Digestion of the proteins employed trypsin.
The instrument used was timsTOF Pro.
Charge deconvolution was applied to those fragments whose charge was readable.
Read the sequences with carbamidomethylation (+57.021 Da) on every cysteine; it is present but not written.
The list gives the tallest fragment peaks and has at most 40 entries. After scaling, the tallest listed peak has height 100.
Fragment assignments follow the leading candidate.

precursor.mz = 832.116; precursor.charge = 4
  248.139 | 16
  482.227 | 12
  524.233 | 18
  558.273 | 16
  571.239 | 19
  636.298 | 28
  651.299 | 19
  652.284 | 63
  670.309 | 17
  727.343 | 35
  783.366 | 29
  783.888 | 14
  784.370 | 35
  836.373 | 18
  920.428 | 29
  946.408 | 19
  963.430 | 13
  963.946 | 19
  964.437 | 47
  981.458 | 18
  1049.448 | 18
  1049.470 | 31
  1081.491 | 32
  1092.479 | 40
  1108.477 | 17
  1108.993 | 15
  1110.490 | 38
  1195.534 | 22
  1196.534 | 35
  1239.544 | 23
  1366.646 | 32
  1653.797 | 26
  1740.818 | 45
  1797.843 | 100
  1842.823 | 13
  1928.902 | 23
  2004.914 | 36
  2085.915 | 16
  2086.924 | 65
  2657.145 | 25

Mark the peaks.
a2 = 248.139, b8-H2O++ = 482.227, b4-NH3 = 524.233, int PSQEE = 571.239, y5 = 636.298, b5-H2O = 651.299, b5-NH3 = 652.284, y12++ = 727.343, y6 = 783.366, y13++ = 783.888, b7-NH3 = 836.373, y7 = 920.428, y17++ = 963.946, b8-NH3 = 964.437, b8 = 981.458, y8 = 1049.470, b9-H2O = 1092.479, y19++ = 1108.477, b9 = 1110.490, y9 = 1196.534, b10 = 1239.544, y11 = 1366.646, y14 = 1653.797, y15 = 1740.818, y16 = 1797.843, y18 = 2086.924, y23 = 2657.145

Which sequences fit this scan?
QFQHQPSQEECEGSSLSAVFEHFAMMQR
Estimated confidence: high, 99%
Not ruled out: none

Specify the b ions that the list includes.
b8, b9 and b10.

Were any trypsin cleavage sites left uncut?
Missed sites: 0.